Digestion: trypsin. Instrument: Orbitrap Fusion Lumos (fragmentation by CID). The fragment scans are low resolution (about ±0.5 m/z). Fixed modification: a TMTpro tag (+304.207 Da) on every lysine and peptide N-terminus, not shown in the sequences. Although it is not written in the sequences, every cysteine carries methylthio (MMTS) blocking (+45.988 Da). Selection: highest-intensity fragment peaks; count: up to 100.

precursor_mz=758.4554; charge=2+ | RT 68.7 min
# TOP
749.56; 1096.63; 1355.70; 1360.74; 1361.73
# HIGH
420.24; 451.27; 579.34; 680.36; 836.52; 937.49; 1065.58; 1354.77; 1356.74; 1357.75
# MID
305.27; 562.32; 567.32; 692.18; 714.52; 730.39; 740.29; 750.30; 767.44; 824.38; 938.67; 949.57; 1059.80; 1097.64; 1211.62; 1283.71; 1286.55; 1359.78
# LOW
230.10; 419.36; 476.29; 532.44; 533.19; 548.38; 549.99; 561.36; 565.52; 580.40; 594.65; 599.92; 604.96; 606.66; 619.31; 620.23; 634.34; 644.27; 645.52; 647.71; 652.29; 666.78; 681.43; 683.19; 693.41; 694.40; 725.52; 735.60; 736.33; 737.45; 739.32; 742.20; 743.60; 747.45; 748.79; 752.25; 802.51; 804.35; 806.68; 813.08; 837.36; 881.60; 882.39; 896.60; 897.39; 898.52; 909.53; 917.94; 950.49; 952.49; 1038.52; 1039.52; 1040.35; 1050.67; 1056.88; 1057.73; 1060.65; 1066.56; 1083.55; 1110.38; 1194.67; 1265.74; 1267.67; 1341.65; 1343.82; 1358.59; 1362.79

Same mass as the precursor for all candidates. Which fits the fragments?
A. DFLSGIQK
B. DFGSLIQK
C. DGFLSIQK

Best fit: A

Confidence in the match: 0.99
Marked peaks:
* 420.24 = b1
* 451.27 = y1
* 561.36 = y2-H2O
* 562.32 = y2-NH3
* 567.32 = b2
* 579.34 = y2
* 580.40 = y2+i
* 652.29 = a3
* 680.36 = b3
* 681.43 = b3+i
* 767.44 = b4
* 824.38 = b5
* 836.52 = y5
* 837.36 = y5+i
* 909.53 = a6
* 937.49 = b6
* 938.67 = b6+i
* 949.57 = y6
* 950.49 = y6+i
* 1065.58 = b7
* 1066.56 = b7+i
* 1096.63 = y7
* 1097.64 = y7+i